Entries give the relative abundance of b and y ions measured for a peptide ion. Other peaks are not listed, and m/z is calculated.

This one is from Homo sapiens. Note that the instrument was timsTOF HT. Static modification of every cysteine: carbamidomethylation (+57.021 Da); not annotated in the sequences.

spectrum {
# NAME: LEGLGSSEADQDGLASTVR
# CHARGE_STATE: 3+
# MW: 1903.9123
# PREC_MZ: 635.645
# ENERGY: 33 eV
     peak_mz      rel_int   Annotation
     462.267          466           y4
     533.304          785           y5
     557.293          595           b6
     646.388          664           y6
     703.410         1000           y7
     773.368          741           b8
     818.437          948           y8
     844.405          396           b9
     959.432          466          b10
}

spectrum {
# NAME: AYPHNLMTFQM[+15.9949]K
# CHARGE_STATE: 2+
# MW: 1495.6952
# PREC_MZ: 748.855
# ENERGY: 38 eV
     peak_mz      rel_int   Annotation
     469.219         1000           b4
     583.262          923           b5
     801.363          779           y6
     914.447          548           y7
    1028.490          731           y8
    1075.503          904           b9
    1165.549          260           y9
    1203.562          221          b10
    1262.602          375          y10
}

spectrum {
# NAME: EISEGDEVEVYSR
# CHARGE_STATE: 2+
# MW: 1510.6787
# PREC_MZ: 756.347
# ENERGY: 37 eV
     peak_mz      rel_int   Annotation
     243.134          786           b2
     262.151          763           y2
     425.214         1000           y3
     459.209          802           b4
     516.230          664           b5
     524.283          382           y4
     653.325          641           y5
     752.394          458           y6
     760.300          382           b7
     881.436          321           y7
     988.411          557           b9
     996.463          550           y8
    1053.485          298           y9
    1087.479          450          b10
    1182.527          298          y10
    1269.559          611          y11
}

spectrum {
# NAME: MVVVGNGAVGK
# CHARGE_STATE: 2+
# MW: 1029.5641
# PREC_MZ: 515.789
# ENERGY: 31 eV
     peak_mz      rel_int   Annotation
     231.116          622           b2
     330.185          244           b3
     431.261         1000           y5
     545.304          442           y6
     602.326          256           y7
     701.394          711           y8
     800.462          237           y9
     899.531          660          y10
}

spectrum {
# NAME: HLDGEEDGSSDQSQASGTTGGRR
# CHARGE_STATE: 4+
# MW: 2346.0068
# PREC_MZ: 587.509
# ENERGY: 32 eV
     peak_mz      rel_int   Annotation
     423.199          186           b4
     431.728          670         y9++
     495.757          399        y10++
     539.273         1000        y11++
     552.241          330           b5
     603.303          277        y12++
     660.816          814        y13++
     681.284          207           b6
     704.332          500        y14++
     796.311          511           b7
     853.332          287           b8
     940.364          952           b9
}

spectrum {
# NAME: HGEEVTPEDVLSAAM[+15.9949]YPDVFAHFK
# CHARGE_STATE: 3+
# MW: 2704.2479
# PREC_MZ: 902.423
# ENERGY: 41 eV
     peak_mz      rel_int   Annotation
     440.196         1000         b8++
     497.709          729         b9++
     502.277          321           y4
     552.241          149           b5
     603.786          536        b11++
     635.800          425        y10++
     649.346          520           y5
     653.289          409           b6
     718.339          343        b14++
     748.414          321           y6
     750.353          862        y13++
     791.856          657        b15++
     879.384          298           b8
     960.494          155           y8
     994.411          243           b9
    1093.480          309          b10
    1123.557          332           y9
    1280.078          525        b23++
}